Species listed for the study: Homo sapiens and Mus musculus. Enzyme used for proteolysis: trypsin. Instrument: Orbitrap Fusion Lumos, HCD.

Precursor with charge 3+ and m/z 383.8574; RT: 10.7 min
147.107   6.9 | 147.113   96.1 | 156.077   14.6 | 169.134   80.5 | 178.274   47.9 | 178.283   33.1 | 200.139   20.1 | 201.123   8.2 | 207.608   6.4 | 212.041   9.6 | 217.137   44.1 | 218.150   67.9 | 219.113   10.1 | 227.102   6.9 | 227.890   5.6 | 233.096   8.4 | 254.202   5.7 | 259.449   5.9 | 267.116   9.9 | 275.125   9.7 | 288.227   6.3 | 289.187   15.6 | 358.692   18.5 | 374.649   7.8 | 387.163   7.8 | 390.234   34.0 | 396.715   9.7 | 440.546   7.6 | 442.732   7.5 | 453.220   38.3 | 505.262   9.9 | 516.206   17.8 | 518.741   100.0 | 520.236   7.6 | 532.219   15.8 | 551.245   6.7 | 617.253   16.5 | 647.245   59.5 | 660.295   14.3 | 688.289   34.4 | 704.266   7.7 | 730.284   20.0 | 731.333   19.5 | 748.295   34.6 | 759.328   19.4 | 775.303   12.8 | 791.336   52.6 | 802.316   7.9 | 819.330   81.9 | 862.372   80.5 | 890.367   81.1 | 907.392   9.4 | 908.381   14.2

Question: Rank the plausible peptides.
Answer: {"IMERDDTAAK": "confident"}

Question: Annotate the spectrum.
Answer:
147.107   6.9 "?" | 147.113   96.1 "y1" | 156.077   14.6 "?" | 169.134   80.5 "?" | 178.274   47.9 "?" | 178.283   33.1 "?" | 200.139   20.1 "y2-H2O" | 201.123   8.2 "y2-NH3" | 207.608   6.4 "?" | 212.041   9.6 "?" | 217.137   44.1 "a2" | 218.150   67.9 "y2" | 219.113   10.1 "?" | 227.102   6.9 "?" | 227.890   5.6 "?" | 233.096   8.4 "?" | 254.202   5.7 "?" | 259.449   5.9 "?" | 267.116   9.9 "?" | 275.125   9.7 "?" | 288.227   6.3 "?" | 289.187   15.6 "y3" | 358.692   18.5 "?" | 374.649   7.8 "?" | 387.163   7.8 "int. RDD" | 390.234   34.0 "y4" | 396.715   9.7 "?" | 440.546   7.6 "?" | 442.732   7.5 "?" | 453.220   38.3 "y8²⁺" | 505.262   9.9 "y5" | 516.206   17.8 "int. ERDD" | 518.741   100.0 "y9²⁺" | 520.236   7.6 "?" | 532.219   15.8 "int. MERD" | 551.245   6.7 "?" | 617.253   16.5 "?" | 647.245   59.5 "?" | 660.295   14.3 "?" | 688.289   34.4 "?" | 704.266   7.7 "?" | 730.284   20.0 "?" | 731.333   19.5 "?" | 748.295   34.6 "?" | 759.328   19.4 "?" | 775.303   12.8 "?" | 791.336   52.6 "?" | 802.316   7.9 "?" | 819.330   81.9 "?" | 862.372   80.5 "?" | 890.367   81.1 "?" | 907.392   9.4 "?" | 908.381   14.2 "?"

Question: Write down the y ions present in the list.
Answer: y1, y2, y3, y4, y5, y8 and y9.

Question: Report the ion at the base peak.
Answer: m/z 518.741 = y9²⁺; the last 9 residues (MERDDTAAK), charge 2+.

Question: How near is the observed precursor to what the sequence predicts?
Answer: The expected m/z is 383.8571, making the error +0.7 ppm.